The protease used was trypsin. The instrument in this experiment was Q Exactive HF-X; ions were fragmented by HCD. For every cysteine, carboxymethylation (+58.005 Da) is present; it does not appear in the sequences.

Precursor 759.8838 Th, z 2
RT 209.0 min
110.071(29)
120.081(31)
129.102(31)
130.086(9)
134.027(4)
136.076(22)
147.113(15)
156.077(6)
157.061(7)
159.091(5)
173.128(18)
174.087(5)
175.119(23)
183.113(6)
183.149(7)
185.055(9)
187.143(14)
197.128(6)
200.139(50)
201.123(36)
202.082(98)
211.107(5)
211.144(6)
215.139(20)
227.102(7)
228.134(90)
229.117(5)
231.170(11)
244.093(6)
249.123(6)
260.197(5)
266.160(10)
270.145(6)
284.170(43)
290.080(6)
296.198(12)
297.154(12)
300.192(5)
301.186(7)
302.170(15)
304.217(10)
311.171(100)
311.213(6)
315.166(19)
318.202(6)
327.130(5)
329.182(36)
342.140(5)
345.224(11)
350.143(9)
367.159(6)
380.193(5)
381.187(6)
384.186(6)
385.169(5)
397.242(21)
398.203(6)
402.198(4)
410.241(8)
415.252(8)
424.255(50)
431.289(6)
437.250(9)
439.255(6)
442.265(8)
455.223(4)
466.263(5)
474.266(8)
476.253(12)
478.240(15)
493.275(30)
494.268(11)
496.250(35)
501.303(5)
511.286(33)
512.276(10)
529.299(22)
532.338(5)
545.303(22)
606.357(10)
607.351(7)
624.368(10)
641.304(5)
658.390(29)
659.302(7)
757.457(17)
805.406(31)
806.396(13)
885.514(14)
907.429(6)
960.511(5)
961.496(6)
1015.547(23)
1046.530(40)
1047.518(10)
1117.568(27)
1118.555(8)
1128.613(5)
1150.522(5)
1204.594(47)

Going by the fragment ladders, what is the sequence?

Taking the precursor at m/z 759.8838 with its charge of 2+, we get a neutral mass of 1517.753 Da.

The y-ion series, read from the C-terminus, with a start of 19.018 (water plus a proton):
y1 175.119: +156.101 = R
y3 345.224: +170.105 = a gap that may be A + V, or G + L/I (this step gives no order)
y4 474.266: +129.042 = E
y5 545.303: +71.037 = A
y6 658.390: +113.087 = L/I
y7 757.457: +99.067 = V
y8 885.514: +128.057 = Q
y9 1046.530: +161.016 = C(+58.01)
y10 1117.568: +71.038 = A
y11 1204.594: +87.026 = S
Whole peptide (MH+) minus the last y ion: 314.17 = a gap that may be K + W (this step gives no order)

Reading from the N-terminal end, the b series starts at a proton (1.007):
b2 202.082: +201.075 = a gap that may be N + S (this step gives no order)
b3 315.166: +113.084 = L/I
b4 402.198: +87.032 = S

These singly charged ions give only part of the sequence: {201.075}LSACQVLAE{170.105}R. Leu and Ile weigh the same, so both are written L.

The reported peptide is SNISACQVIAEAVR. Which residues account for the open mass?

SN weighs 201.075, for the gap of 201.075.
AV weighs 170.106, for the gap of 170.105.
The whole peptide comes to 1517.751 Da, against 1517.753 measured.

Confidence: very strong
What each peak is: 174.087 -> a2, 175.119 -> y1, 185.055 -> b2-NH3, 202.082 -> b2, 297.154 -> b3-H2O, 315.166 -> b3, 345.224 -> y3, 384.186 -> b4-H2O, 385.169 -> b4-NH3, 402.198 -> b4, 455.223 -> b5-H2O, 474.266 -> y4, 545.303 -> y5, 658.390 -> y6, 757.457 -> y7, 885.514 -> y8, 1046.530 -> y9, 1117.568 -> y10, 1204.594 -> y11